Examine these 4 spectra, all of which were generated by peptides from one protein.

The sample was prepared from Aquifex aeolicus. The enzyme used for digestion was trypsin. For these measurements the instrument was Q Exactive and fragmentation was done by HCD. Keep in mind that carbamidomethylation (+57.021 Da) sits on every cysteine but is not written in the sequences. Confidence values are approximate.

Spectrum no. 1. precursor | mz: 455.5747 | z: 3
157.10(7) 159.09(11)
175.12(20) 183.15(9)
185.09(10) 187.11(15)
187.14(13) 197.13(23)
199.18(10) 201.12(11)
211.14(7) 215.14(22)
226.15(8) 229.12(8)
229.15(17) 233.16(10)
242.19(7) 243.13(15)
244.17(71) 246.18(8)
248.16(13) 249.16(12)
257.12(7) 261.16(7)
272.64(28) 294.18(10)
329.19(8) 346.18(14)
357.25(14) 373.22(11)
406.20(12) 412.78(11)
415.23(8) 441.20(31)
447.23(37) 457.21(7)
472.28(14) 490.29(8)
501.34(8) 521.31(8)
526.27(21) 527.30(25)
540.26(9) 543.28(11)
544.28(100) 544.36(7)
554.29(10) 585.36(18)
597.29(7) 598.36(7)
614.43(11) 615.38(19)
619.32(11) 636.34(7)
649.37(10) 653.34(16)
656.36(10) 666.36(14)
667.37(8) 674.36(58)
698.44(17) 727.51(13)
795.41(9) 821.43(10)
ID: KPFPGFFPTNGR, 99%
Fragment assignments: 175.12 -> y1 | 346.18 -> y3 | 447.23 -> y4 | 544.28 -> y5 | 272.64 -> y5^2 | 226.15 -> b2 | 373.22 -> b3 | 527.30 -> b5 | 674.36 -> b6 | 821.43 -> b7 | 526.27 -> y5-18 | 656.36 -> b6-18

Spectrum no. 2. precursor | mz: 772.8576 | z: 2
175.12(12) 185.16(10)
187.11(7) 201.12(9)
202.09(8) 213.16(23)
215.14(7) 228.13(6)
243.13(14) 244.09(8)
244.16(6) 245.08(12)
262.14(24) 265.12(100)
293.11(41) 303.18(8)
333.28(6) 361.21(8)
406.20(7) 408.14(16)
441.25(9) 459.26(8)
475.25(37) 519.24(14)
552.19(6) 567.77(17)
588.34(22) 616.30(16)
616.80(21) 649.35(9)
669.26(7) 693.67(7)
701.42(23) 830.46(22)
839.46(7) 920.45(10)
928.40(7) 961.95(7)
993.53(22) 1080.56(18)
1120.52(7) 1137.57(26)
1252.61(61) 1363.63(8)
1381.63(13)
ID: YEN[+0.9840]GSYELINVDK, 99%
Fragment assignments: 262.14 -> y2 | 361.21 -> y3 | 475.25 -> y4 | 588.34 -> y5 | 701.42 -> y6 | 830.46 -> y7 | 993.53 -> y8 | 1080.56 -> y9 | 1137.57 -> y10 | 1252.61 -> y11 | 293.11 -> b2 | 408.14 -> b3 | 552.19 -> b5 | 1363.63 -> y12-18 | 265.12 -> a2 | 215.14 -> internal-EL-28 | 228.13 -> internal-IN | 243.13 -> internal-EL | 245.08 -> internal-EN[+0.9840] | 406.20 -> internal-YEL

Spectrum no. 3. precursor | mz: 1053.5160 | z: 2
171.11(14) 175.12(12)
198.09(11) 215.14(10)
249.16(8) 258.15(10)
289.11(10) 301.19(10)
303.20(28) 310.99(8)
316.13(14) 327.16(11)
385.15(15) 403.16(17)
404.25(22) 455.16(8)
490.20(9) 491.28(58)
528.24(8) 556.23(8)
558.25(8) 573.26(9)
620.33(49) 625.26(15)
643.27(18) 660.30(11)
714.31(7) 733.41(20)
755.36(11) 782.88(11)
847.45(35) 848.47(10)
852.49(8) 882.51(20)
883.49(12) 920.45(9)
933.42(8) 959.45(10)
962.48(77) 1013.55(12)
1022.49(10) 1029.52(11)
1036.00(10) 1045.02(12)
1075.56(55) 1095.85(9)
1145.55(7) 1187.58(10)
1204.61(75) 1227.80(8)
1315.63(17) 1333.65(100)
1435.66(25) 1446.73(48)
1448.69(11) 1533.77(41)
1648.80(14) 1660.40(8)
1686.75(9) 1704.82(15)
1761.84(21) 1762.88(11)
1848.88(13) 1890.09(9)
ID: GISSGGNSLEELDNLESTGVK, 99%
Fragment assignments: 303.20 -> y3 | 404.25 -> y4 | 491.28 -> y5 | 620.33 -> y6 | 733.41 -> y7 | 847.45 -> y8 | 962.48 -> y9 | 1075.56 -> y10 | 1204.61 -> y11 | 1333.65 -> y12 | 1446.73 -> y13 | 1533.77 -> y14 | 1704.82 -> y16 | 1761.84 -> y17 | 1848.88 -> y18 | 171.11 -> b2 | 258.15 -> b3 | 573.26 -> b7 | 660.30 -> b8 | 1187.58 -> y11-17 | 1315.63 -> y12-18 | 959.45 -> y19-18^2 | 327.16 -> b4-18 | 556.23 -> b7-17 | 643.27 -> b8-17 | 755.36 -> b9-18 | 289.11 -> internal-SSGG | 316.13 -> internal-SGGN

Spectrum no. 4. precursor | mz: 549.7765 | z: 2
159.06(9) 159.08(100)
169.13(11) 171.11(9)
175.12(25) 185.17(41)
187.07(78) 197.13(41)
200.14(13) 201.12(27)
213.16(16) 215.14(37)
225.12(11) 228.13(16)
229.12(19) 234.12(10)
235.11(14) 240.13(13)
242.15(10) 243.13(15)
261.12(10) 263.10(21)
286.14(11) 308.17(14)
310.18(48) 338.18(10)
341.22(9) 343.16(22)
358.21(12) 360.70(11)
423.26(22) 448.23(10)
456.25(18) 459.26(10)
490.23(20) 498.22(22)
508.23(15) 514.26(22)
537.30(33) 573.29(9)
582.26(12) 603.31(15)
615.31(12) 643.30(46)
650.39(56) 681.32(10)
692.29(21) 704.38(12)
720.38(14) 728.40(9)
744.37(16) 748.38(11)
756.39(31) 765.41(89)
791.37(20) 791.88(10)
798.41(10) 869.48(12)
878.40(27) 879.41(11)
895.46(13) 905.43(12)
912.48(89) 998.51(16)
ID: GEFDLNLYK, 99%
Fragment assignments: 310.18 -> y2 | 423.26 -> y3 | 537.30 -> y4 | 650.39 -> y5 | 765.41 -> y6 | 912.48 -> y7 | 187.07 -> b2 | 748.38 -> y6-17 | 895.46 -> y7-17 | 448.23 -> y7-17^2 | 159.08 -> a2 | 341.22 -> internal-LNL | 343.16 -> internal-DLN | 456.25 -> internal-DLNL | 490.23 -> internal-FDLN

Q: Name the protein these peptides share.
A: Uncharacterized lipoprotein aq_1262 (aq_1262, O67301).

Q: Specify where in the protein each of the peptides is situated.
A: YENGSYELINVDK (157-169), KPFPGFFPTNGR (190-201), GEFDLNLYK (218-226), GISSGGNSLEELDNLESTGVK (529-549).

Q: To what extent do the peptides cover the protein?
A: 55 of the 564 residues, or 10%.